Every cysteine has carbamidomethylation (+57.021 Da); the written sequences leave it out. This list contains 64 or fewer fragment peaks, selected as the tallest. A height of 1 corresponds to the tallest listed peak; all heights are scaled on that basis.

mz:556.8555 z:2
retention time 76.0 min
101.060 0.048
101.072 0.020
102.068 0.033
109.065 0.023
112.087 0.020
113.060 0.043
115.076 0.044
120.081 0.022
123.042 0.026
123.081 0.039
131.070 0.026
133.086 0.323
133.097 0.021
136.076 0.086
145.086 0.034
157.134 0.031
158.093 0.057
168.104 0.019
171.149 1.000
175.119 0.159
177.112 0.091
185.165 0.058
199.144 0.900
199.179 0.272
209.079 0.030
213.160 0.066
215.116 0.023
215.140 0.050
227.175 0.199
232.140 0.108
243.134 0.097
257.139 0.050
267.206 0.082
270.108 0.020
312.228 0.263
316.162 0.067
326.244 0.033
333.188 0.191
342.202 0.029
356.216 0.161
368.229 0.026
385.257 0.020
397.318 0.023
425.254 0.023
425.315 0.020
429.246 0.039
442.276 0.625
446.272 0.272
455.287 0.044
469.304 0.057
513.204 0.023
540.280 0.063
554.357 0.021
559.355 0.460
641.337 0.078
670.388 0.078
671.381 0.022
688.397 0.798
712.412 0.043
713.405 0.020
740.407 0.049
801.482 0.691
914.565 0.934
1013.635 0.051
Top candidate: VVLLELLTGR
Certainty: tentative, 55%
Also possible: VVLLEILTGR (speculative, 10%); VVLLELITGR (speculative, 10%); VVLLEIITGR (speculative, 10%)
Measured neutral mass: 1111.696 Da
Fragment matches, assuming the first:
mz,ion
112.087,Imm-R-NH3
158.093,y1-NH3
171.149,a2
175.119,y1
185.165,int VL-CO
199.144,b2
199.179,int LL-CO
213.160,int VL
215.116,y2-NH3
215.140,int LT
227.175,int LL
232.140,y2
243.134,int LE
312.228,b3
316.162,y3-NH3
326.244,int VLL
333.188,y3
356.216,int LLE
397.318,a4
425.315,b4
429.246,y4-NH3
446.272,y4
455.287,int VLLE
469.304,int LLEL
554.357,b5
559.355,y5
670.388,y6-H2O
688.397,y6
801.482,y7
914.565,y8
1013.635,y9

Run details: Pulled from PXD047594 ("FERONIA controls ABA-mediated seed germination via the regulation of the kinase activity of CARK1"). Species sampled: Arabidopsis thaliana. Sample details: material: immunoprecipitated protein; extract: immunoprecipitation, tryptic digest. The sample was digested using trypsin. Instrument: Q Exactive HF (fragmentation by HCD).